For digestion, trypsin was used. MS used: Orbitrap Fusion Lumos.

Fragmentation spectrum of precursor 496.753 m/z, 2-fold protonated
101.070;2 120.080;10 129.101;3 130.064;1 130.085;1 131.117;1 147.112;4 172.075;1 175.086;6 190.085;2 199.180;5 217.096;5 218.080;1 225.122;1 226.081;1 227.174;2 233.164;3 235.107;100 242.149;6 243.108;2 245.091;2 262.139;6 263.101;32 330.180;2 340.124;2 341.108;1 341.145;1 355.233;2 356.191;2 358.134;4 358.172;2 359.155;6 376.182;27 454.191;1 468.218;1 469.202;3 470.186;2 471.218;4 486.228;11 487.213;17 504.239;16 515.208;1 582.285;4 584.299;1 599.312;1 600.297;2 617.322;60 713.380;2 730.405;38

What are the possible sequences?
DFILQNDK
Match probability: 99%

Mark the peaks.
101.070: immonium Q
120.080: immonium F
129.101: y1-H2O
130.085: y1-NH3
147.112: y1
199.180: IL-CO internal
227.174: IL internal
235.107: a2
242.149: LQ internal
243.108: QN internal
245.091: b2-H2O
262.139: y2
263.101: b2
355.233: ILQ internal
356.191: LQN internal
358.134: QND internal
358.172: b3-H2O
359.155: y3-NH3
376.182: b3
471.218: LQND internal
486.228: y4-H2O
487.213: y4-NH3
504.239: y4
599.312: b5-H2O
600.297: b5-NH3
617.322: b5
713.380: y6-NH3
730.405: y6